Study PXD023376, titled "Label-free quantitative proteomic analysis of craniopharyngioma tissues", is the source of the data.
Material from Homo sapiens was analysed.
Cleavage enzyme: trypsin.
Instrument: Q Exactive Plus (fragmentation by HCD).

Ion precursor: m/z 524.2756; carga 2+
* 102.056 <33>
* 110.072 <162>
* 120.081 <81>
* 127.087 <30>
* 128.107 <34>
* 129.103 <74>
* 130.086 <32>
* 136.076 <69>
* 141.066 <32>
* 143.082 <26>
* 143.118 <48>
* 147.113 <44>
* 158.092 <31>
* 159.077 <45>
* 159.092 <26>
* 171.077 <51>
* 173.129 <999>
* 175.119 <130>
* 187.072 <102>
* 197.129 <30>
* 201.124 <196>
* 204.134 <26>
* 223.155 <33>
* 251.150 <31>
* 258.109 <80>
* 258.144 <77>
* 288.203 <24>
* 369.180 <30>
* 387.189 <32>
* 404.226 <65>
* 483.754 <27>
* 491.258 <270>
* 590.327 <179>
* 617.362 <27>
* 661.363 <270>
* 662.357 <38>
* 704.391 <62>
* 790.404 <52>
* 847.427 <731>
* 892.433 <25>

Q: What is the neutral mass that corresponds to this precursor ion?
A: It is 1046.537 Da, since (m/z − 1.00728) × 2 gives that value.

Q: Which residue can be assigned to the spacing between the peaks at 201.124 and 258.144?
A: The spacing of 57.020 matches glycine (G), whose residue mass is 57.021.

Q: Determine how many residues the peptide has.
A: 11 residues long.

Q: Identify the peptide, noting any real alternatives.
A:
- SIGEAVSGTAR	0.99

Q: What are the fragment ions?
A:
175.119  y(1)
404.226  y(4)
491.258  y(5)
590.327  y(6)
661.363  y(7)
790.404  y(8)
847.427  y(9)
201.124  b(2)
258.144  b(3)
387.189  b(4)
158.092  y(1)-NH3
369.180  b(4)-H2O
173.129  a(2)
141.066  internal-GT-H2O
159.077  internal-GT
187.072  internal-GE
258.109  internal-GEA
102.056  immonium E

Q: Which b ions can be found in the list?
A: b2, b3 and b4.

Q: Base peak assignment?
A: The ion observed at m/z 173.129 is a(2). It represents the first 2 residues (SI), charge 1+, minus CO.